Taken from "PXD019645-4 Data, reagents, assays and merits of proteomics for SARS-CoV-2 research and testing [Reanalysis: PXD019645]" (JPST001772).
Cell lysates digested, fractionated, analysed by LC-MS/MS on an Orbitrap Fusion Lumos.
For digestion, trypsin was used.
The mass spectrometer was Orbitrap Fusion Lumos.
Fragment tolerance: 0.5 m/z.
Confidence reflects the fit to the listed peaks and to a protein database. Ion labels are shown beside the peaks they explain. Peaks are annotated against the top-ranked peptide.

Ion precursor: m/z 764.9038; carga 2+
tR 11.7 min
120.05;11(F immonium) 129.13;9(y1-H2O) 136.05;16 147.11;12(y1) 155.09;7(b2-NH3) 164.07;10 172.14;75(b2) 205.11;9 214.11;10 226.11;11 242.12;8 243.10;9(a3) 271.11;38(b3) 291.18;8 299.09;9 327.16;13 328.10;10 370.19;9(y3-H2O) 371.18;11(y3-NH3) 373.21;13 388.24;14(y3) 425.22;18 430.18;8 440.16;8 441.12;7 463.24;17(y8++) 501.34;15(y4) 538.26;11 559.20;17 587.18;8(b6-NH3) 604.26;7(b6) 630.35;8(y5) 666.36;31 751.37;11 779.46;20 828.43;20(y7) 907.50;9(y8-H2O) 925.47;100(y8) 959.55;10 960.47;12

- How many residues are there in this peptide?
  14 residues long.

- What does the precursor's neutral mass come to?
  1527.793 Da. Working: subtract the proton mass 1.00728 from the m/z, then multiply by 2.

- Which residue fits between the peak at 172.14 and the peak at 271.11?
  The residue matching the gap of 98.97 is valine (V), residue mass 99.07.

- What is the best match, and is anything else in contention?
  GNVFGEPPTELQIK
Confidence in the match: confident

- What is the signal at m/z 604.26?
  It is b6 at m/z 604.26: the first 6 residues (GNVFGE), charge 1+.

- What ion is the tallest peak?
  At m/z 925.47: y8, corresponding to the last 8 residues (PPTELQIK), charge 1+.

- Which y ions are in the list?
  y1, y3, y4, y5, y7 and y8.